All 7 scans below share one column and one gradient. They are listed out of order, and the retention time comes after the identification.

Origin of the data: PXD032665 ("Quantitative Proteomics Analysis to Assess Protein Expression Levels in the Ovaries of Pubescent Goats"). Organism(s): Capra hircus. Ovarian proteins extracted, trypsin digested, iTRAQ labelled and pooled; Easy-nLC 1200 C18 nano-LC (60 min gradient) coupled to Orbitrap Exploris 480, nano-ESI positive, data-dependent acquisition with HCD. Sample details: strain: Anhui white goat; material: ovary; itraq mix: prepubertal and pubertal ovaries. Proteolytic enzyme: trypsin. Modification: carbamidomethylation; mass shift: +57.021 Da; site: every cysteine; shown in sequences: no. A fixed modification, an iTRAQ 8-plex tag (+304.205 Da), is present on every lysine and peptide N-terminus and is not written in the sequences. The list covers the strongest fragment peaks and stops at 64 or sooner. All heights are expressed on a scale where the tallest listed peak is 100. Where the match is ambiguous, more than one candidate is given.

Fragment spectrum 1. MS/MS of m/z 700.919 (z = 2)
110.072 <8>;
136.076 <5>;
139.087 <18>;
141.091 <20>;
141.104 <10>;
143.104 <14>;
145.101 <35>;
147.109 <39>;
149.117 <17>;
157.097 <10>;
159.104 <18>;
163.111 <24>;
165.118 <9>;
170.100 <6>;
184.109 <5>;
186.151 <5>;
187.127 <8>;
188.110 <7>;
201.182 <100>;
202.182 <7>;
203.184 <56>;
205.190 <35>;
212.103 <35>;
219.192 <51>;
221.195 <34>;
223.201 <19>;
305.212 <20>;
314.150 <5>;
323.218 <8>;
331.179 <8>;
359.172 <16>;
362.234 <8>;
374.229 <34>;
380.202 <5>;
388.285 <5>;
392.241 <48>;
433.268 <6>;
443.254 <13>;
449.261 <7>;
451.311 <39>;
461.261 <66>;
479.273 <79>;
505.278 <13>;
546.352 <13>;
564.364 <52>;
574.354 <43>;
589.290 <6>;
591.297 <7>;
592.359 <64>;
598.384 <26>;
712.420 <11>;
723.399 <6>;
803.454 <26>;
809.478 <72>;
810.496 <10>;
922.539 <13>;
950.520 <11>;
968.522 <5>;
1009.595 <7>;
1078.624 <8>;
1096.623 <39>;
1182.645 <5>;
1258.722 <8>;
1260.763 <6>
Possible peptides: {"SSLPNFK": 0.99}
Explained peaks:
110.072 <8> (?);
136.076 <5> (?);
139.087 <18> (?);
141.091 <20> (?);
141.104 <10> (?);
143.104 <14> (?);
145.101 <35> (?);
147.109 <39> (?);
149.117 <17> (?);
157.097 <10> (?);
159.104 <18> (?);
163.111 <24> (?);
165.118 <9> (?);
170.100 <6> (?);
184.109 <5> (?);
186.151 <5> (?);
187.127 <8> (?);
188.110 <7> (?);
201.182 <100> (?);
202.182 <7> (?);
203.184 <56> (?);
205.190 <35> (?);
212.103 <35> (?);
219.192 <51> (?);
221.195 <34> (?);
223.201 <19> (?);
305.212 <20> (cleaved tag);
314.150 <5> (?);
323.218 <8> (?);
331.179 <8> (?);
359.172 <16> (internal PNF);
362.234 <8> (?);
374.229 <34> (?);
380.202 <5> (?);
388.285 <5> (?);
392.241 <48> (b1);
433.268 <6> (?);
443.254 <13> (?);
449.261 <7> (?);
451.311 <39> (y1);
461.261 <66> (b2-H2O);
479.273 <79> (b2);
505.278 <13> (?);
546.352 <13> (?);
564.364 <52> (a3);
574.354 <43> (b3-H2O);
589.290 <6> (?);
591.297 <7> (?);
592.359 <64> (b3);
598.384 <26> (y2);
712.420 <11> (y3);
723.399 <6> (?);
803.454 <26> (b5);
809.478 <72> (y4);
810.496 <10> (?);
922.539 <13> (?);
950.520 <11> (b6);
968.522 <5> (?);
1009.595 <7> (y6);
1078.624 <8> (?);
1096.623 <39> (?);
1182.645 <5> (?);
1258.722 <8> (?);
1260.763 <6> (?)
Retention time: 35.6 min

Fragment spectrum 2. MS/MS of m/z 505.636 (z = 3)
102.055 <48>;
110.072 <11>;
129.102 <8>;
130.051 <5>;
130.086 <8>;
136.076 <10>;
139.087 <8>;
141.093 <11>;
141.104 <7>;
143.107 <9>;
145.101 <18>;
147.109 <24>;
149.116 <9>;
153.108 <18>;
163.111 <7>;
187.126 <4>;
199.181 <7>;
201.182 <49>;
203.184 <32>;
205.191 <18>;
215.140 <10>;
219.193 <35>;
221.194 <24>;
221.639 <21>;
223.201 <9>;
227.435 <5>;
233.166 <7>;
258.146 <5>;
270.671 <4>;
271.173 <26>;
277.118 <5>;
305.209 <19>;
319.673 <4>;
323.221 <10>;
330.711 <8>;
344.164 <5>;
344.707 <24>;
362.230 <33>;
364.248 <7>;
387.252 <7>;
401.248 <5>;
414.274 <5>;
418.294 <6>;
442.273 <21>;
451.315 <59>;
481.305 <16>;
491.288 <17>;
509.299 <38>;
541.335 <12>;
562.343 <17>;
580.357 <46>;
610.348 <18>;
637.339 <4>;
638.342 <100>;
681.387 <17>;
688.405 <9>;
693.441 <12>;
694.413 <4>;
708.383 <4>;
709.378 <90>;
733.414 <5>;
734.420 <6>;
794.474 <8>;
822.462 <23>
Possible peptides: {"GFEALIEK": 0.99}
Explained peaks:
102.055 <48> (E immonium);
110.072 <11> (?);
129.102 <8> (?);
130.051 <5> (?);
130.086 <8> (?);
136.076 <10> (?);
139.087 <8> (?);
141.093 <11> (?);
141.104 <7> (?);
143.107 <9> (?);
145.101 <18> (?);
147.109 <24> (?);
149.116 <9> (?);
153.108 <18> (?);
163.111 <7> (?);
187.126 <4> (?);
199.181 <7> (?);
201.182 <49> (?);
203.184 <32> (?);
205.191 <18> (?);
215.140 <10> (?);
219.193 <35> (?);
221.194 <24> (?);
221.639 <21> (?);
223.201 <9> (?);
227.435 <5> (?);
233.166 <7> (?);
258.146 <5> (?);
270.671 <4> (?);
271.173 <26> (?);
277.118 <5> (internal FE);
305.209 <19> (cleaved tag);
319.673 <4> (?);
323.221 <10> (?);
330.711 <8> (?);
344.164 <5> (?);
344.707 <24> (?);
362.230 <33> (b1);
364.248 <7> (?);
387.252 <7> (?);
401.248 <5> (?);
414.274 <5> (?);
418.294 <6> (?);
442.273 <21> (?);
451.315 <59> (y1);
481.305 <16> (a2);
491.288 <17> (b2-H2O);
509.299 <38> (b2);
541.335 <12> (?);
562.343 <17> (y2-H2O);
580.357 <46> (y2);
610.348 <18> (a3);
637.339 <4> (?);
638.342 <100> (b3);
681.387 <17> (a4);
688.405 <9> (?);
693.441 <12> (y3);
694.413 <4> (?);
708.383 <4> (?);
709.378 <90> (b4);
733.414 <5> (?);
734.420 <6> (?);
794.474 <8> (?);
822.462 <23> (b5)
Retention time: 46.3 min

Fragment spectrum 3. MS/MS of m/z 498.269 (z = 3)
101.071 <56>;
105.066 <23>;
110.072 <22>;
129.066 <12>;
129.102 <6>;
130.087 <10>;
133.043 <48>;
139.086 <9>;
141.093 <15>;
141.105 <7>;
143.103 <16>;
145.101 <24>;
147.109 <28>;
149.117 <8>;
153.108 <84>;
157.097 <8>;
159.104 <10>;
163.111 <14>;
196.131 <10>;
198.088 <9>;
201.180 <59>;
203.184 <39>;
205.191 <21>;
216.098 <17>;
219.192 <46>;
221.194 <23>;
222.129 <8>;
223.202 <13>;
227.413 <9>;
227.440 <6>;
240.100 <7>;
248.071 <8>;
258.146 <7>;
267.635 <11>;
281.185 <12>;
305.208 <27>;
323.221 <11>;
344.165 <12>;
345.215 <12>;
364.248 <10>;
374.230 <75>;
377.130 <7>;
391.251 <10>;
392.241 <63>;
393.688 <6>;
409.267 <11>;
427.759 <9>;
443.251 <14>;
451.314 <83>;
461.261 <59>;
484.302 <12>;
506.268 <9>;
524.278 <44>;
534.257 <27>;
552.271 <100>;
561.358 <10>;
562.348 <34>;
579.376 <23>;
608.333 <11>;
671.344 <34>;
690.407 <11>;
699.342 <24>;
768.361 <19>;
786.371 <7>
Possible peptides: {"SCFSQQK": 0.99}
Explained peaks:
101.071 <56> (Q immonium);
105.066 <23> (?);
110.072 <22> (?);
129.066 <12> (?);
129.102 <6> (?);
130.087 <10> (?);
133.043 <48> (C(cam) immonium);
139.086 <9> (?);
141.093 <15> (?);
141.105 <7> (?);
143.103 <16> (?);
145.101 <24> (?);
147.109 <28> (?);
149.117 <8> (?);
153.108 <84> (?);
157.097 <8> (?);
159.104 <10> (?);
163.111 <14> (?);
196.131 <10> (?);
198.088 <9> (?);
201.180 <59> (?);
203.184 <39> (?);
205.191 <21> (?);
216.098 <17> (?);
219.192 <46> (?);
221.194 <23> (?);
222.129 <8> (?);
223.202 <13> (?);
227.413 <9> (?);
227.440 <6> (?);
240.100 <7> (?);
248.071 <8> (?);
258.146 <7> (?);
267.635 <11> (?);
281.185 <12> (?);
305.208 <27> (cleaved tag);
323.221 <11> (?);
344.165 <12> (?);
345.215 <12> (?);
364.248 <10> (a1);
374.230 <75> (?);
377.130 <7> (?);
391.251 <10> (?);
392.241 <63> (b1);
393.688 <6> (?);
409.267 <11> (?);
427.759 <9> (?);
443.251 <14> (?);
451.314 <83> (y1);
461.261 <59> (?);
484.302 <12> (?);
506.268 <9> (?);
524.278 <44> (a2);
534.257 <27> (b2-H2O);
552.271 <100> (b2);
561.358 <10> (y2-H2O);
562.348 <34> (y2-NH3);
579.376 <23> (y2);
608.333 <11> (?);
671.344 <34> (a3);
690.407 <11> (y3-NH3);
699.342 <24> (b3);
768.361 <19> (b4-H2O);
786.371 <7> (b4)
Retention time: 24.7 min

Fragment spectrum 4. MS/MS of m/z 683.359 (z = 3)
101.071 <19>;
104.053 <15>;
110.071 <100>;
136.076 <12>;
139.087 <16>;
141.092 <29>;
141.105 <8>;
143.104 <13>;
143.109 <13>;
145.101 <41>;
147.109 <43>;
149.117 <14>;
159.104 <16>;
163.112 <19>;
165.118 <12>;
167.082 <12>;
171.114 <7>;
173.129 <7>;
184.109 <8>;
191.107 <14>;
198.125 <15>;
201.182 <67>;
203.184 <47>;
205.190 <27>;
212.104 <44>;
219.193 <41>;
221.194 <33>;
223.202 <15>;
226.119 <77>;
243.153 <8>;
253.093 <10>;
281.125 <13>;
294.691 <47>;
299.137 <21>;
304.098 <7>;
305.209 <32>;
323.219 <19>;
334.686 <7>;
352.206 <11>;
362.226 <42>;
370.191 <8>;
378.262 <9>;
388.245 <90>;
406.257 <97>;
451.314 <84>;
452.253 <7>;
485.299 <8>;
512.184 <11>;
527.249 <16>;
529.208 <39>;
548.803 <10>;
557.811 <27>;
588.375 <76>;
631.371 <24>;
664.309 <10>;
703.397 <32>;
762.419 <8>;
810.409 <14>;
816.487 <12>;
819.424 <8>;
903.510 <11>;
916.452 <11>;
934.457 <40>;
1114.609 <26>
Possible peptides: {"TPQMGDPNSLDHK": 0.99}
Explained peaks:
101.071 <19> (Q immonium);
104.053 <15> (M immonium);
110.071 <100> (H immonium);
136.076 <12> (?);
139.087 <16> (?);
141.092 <29> (?);
141.105 <8> (?);
143.104 <13> (?);
143.109 <13> (?);
145.101 <41> (?);
147.109 <43> (?);
149.117 <14> (?);
159.104 <16> (?);
163.112 <19> (?);
165.118 <12> (?);
167.082 <12> (?);
171.114 <7> (?);
173.129 <7> (?);
184.109 <8> (?);
191.107 <14> (?);
198.125 <15> (?);
201.182 <67> (?);
203.184 <47> (?);
205.190 <27> (?);
212.104 <44> (?);
219.193 <41> (?);
221.194 <33> (?);
223.202 <15> (?);
226.119 <77> (?);
243.153 <8> (?);
253.093 <10> (?);
281.125 <13> (?);
294.691 <47> (y2 2+);
299.137 <21> (?);
304.098 <7> (?);
305.209 <32> (cleaved tag);
323.219 <19> (?);
334.686 <7> (?);
352.206 <11> (y3 2+);
362.226 <42> (?);
370.191 <8> (?);
378.262 <9> (a1);
388.245 <90> (?);
406.257 <97> (b1);
451.314 <84> (y1);
452.253 <7> (?);
485.299 <8> (b2-H2O);
512.184 <11> (?);
527.249 <16> (?);
529.208 <39> (internal PQMGD);
548.803 <10> (y7-H2O 2+);
557.811 <27> (y7 2+);
588.375 <76> (y2);
631.371 <24> (b3);
664.309 <10> (?);
703.397 <32> (y3);
762.419 <8> (b4);
810.409 <14> (?);
816.487 <12> (y4);
819.424 <8> (b5);
903.510 <11> (y5);
916.452 <11> (b6-H2O);
934.457 <40> (b6);
1114.609 <26> (y7)
Retention time: 29.7 min

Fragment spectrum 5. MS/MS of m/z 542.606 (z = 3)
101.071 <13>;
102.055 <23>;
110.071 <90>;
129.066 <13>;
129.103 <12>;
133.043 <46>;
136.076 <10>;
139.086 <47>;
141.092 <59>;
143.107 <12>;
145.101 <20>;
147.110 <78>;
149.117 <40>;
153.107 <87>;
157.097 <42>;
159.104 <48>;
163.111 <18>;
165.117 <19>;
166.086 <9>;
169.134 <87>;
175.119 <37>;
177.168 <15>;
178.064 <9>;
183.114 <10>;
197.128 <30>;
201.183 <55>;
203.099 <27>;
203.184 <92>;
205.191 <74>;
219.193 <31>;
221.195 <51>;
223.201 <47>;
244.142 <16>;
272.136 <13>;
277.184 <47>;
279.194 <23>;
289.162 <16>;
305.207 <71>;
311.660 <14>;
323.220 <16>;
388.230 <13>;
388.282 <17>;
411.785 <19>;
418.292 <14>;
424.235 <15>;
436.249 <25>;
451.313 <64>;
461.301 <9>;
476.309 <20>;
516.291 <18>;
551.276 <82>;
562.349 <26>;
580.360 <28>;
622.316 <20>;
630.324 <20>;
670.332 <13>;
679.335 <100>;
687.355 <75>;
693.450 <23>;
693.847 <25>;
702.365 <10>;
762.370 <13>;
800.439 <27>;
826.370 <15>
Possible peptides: {"MDAGM[+15.9949]IGNQVNR": 0.99}
Explained peaks:
101.071 <13> (Q immonium);
102.055 <23> (?);
110.071 <90> (?);
129.066 <13> (?);
129.103 <12> (?);
133.043 <46> (?);
136.076 <10> (?);
139.086 <47> (?);
141.092 <59> (?);
143.107 <12> (?);
145.101 <20> (?);
147.110 <78> (?);
149.117 <40> (?);
153.107 <87> (?);
157.097 <42> (?);
159.104 <48> (?);
163.111 <18> (?);
165.117 <19> (?);
166.086 <9> (?);
169.134 <87> (?);
175.119 <37> (y1);
177.168 <15> (?);
178.064 <9> (?);
183.114 <10> (?);
197.128 <30> (?);
201.183 <55> (?);
203.099 <27> (?);
203.184 <92> (?);
205.191 <74> (?);
219.193 <31> (?);
221.195 <51> (?);
223.201 <47> (?);
244.142 <16> (?);
272.136 <13> (y2-NH3);
277.184 <47> (?);
279.194 <23> (?);
289.162 <16> (y2);
305.207 <71> (?);
311.660 <14> (?);
323.220 <16> (?);
388.230 <13> (y3);
388.282 <17> (?);
411.785 <19> (?);
418.292 <14> (?);
424.235 <15> (?);
436.249 <25> (b1);
451.313 <64> (?);
461.301 <9> (?);
476.309 <20> (?);
516.291 <18> (y4);
551.276 <82> (b2);
562.349 <26> (?);
580.360 <28> (?);
622.316 <20> (b3);
630.324 <20> (y5);
670.332 <13> (y6-NH3);
679.335 <100> (b4);
687.355 <75> (y6);
693.450 <23> (?);
693.847 <25> (?);
702.365 <10> (?);
762.370 <13> (b5-CH4SO);
800.439 <27> (y7);
826.370 <15> (b5)
Retention time: 30.4 min

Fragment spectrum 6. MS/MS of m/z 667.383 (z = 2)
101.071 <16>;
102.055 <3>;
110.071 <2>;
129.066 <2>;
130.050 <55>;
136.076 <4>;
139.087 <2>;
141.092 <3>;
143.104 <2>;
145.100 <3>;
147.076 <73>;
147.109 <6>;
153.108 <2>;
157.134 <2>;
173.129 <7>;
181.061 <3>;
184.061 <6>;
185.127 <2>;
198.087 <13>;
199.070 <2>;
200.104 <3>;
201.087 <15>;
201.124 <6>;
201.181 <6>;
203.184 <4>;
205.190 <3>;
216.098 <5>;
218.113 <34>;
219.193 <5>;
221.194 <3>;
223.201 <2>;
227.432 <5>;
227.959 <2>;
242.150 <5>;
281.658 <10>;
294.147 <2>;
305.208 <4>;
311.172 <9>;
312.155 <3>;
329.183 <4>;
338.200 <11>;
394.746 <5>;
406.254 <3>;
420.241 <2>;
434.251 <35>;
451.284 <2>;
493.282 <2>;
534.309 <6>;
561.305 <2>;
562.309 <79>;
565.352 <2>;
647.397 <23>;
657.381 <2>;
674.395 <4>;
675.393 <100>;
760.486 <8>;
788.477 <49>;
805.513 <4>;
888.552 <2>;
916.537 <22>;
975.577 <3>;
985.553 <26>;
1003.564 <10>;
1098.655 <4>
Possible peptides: {"EQLLQSLAQ": 0.99}
Explained peaks:
101.071 <16> (Q immonium);
102.055 <3> (E immonium);
110.071 <2> (?);
129.066 <2> (y1-H2O);
130.050 <55> (y1-NH3);
136.076 <4> (?);
139.087 <2> (?);
141.092 <3> (?);
143.104 <2> (?);
145.100 <3> (?);
147.076 <73> (y1);
147.109 <6> (?);
153.108 <2> (?);
157.134 <2> (internal LA-CO);
173.129 <7> (internal SL-CO);
181.061 <3> (?);
184.061 <6> (?);
185.127 <2> (internal LA);
198.087 <13> (internal QS-H2O);
199.070 <2> (?);
200.104 <3> (?);
201.087 <15> (y2-NH3);
201.124 <6> (internal SL);
201.181 <6> (?);
203.184 <4> (?);
205.190 <3> (?);
216.098 <5> (internal QS);
218.113 <34> (y2);
219.193 <5> (?);
221.194 <3> (?);
223.201 <2> (?);
227.432 <5> (?);
227.959 <2> (?);
242.150 <5> (internal QL);
281.658 <10> (?);
294.147 <2> (?);
305.208 <4> (cleaved tag);
311.172 <9> (?);
312.155 <3> (?);
329.183 <4> (?);
338.200 <11> (?);
394.746 <5> (?);
406.254 <3> (a1);
420.241 <2> (?);
434.251 <35> (b1);
451.284 <2> (?);
493.282 <2> (?);
534.309 <6> (a2);
561.305 <2> (?);
562.309 <79> (b2);
565.352 <2> (?);
647.397 <23> (a3);
657.381 <2> (b3-H2O);
674.395 <4> (?);
675.393 <100> (b3);
760.486 <8> (a4);
788.477 <49> (b4);
805.513 <4> (?);
888.552 <2> (?);
916.537 <22> (b5);
975.577 <3> (a6);
985.553 <26> (b6-H2O);
1003.564 <10> (b6);
1098.655 <4> (b7-H2O)
Retention time: 54.7 min

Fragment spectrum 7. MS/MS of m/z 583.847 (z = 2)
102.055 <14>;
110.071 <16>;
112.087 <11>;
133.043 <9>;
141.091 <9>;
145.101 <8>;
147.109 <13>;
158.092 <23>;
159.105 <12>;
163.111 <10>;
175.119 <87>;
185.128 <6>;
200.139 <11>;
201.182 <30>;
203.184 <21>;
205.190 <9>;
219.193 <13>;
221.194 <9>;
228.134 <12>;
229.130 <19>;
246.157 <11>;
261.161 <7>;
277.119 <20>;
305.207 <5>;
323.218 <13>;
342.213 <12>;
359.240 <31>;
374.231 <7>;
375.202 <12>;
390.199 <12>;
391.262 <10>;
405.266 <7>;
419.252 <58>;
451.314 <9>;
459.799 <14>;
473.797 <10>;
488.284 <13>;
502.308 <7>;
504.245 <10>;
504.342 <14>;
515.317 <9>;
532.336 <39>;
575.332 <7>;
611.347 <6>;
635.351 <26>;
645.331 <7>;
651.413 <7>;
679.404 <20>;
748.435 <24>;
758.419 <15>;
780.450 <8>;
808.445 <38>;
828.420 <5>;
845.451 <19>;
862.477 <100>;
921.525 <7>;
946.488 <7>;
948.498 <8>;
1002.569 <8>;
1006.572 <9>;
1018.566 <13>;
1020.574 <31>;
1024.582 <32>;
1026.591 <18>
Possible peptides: {"NLFELAR": 0.99}
Explained peaks:
102.055 <14> (E immonium);
110.071 <16> (?);
112.087 <11> (R-NH3 immonium);
133.043 <9> (?);
141.091 <9> (?);
145.101 <8> (?);
147.109 <13> (?);
158.092 <23> (y1-NH3);
159.105 <12> (?);
163.111 <10> (?);
175.119 <87> (y1);
185.128 <6> (internal LA);
200.139 <11> (?);
201.182 <30> (?);
203.184 <21> (?);
205.190 <9> (?);
219.193 <13> (?);
221.194 <9> (?);
228.134 <12> (?);
229.130 <19> (y2-NH3);
246.157 <11> (y2);
261.161 <7> (internal LF);
277.119 <20> (internal FE);
305.207 <5> (?);
323.218 <13> (?);
342.213 <12> (y3-NH3);
359.240 <31> (y3);
374.231 <7> (?);
375.202 <12> (?);
390.199 <12> (?);
391.262 <10> (a1);
405.266 <7> (?);
419.252 <58> (b1);
451.314 <9> (?);
459.799 <14> (?);
473.797 <10> (?);
488.284 <13> (y4);
502.308 <7> (?);
504.245 <10> (?);
504.342 <14> (a2);
515.317 <9> (b2-NH3);
532.336 <39> (b2);
575.332 <7> (precursor-NH3 2+);
611.347 <6> (?);
635.351 <26> (y5);
645.331 <7> (?);
651.413 <7> (a3);
679.404 <20> (b3);
748.435 <24> (y6);
758.419 <15> (?);
780.450 <8> (a4);
808.445 <38> (b4);
828.420 <5> (?);
845.451 <19> (?);
862.477 <100> (?);
921.525 <7> (b5);
946.488 <7> (?);
948.498 <8> (?);
1002.569 <8> (?);
1006.572 <9> (?);
1018.566 <13> (?);
1020.574 <31> (?);
1024.582 <32> (?);
1026.591 <18> (?)
Retention time: 44.5 min